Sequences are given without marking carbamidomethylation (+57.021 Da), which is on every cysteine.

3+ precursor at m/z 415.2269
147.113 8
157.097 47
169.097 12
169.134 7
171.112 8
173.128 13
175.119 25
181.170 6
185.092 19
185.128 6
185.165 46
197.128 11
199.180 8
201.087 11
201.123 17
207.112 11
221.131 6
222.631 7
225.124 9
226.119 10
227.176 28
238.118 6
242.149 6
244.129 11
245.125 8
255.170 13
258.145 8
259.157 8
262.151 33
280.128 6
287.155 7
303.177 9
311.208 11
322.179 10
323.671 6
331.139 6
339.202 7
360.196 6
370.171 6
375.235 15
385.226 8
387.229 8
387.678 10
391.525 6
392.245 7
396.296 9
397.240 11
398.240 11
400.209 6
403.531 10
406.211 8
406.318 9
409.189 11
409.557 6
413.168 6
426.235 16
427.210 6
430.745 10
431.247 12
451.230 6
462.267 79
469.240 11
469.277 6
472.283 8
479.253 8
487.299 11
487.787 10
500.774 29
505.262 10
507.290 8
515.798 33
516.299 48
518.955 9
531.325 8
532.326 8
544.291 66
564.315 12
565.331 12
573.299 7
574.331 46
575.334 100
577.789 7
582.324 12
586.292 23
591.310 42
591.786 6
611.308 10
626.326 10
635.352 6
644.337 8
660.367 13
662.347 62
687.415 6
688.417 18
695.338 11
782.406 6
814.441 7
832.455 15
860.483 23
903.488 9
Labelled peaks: 157.097 -> b_2 | 175.119 -> y_1 | 222.631 -> y_4-18^2+ | 226.119 -> b_3-18 | 242.149 -> int AGL | 244.129 -> b_3 | 245.125 -> y_2-17 | 262.151 -> y_2 | 287.155 -> y_5-18^2+ | 339.202 -> int PAGL | 375.235 -> y_3 | 451.230 -> b_6-18 | 462.267 -> y_4 | 469.240 -> b_6 | 500.774 -> y_10^2+ | 544.291 -> y_11^2+ | 564.315 -> b_7-18 | 573.299 -> y_5-18 | 582.324 -> b_7 | 591.310 -> y_5 | 635.352 -> b_8-18 | 644.337 -> y_6-18 | 662.347 -> y_6 | 782.406 -> b_9 | 814.441 -> y_8-18 | 832.455 -> y_8 | 903.488 -> y_9
Likeliest peptide: GVSPAGLAESLSR
Certainty: 0.99
Error: +1.7 ppm | Cleavages seen: 11 of 12 | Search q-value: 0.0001 | Taxon: Toxoplasma gondii | Neutral mass: 1242.659 Da

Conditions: The sample originates from Toxoplasma gondii ME49. Protein cleavage by trypsin.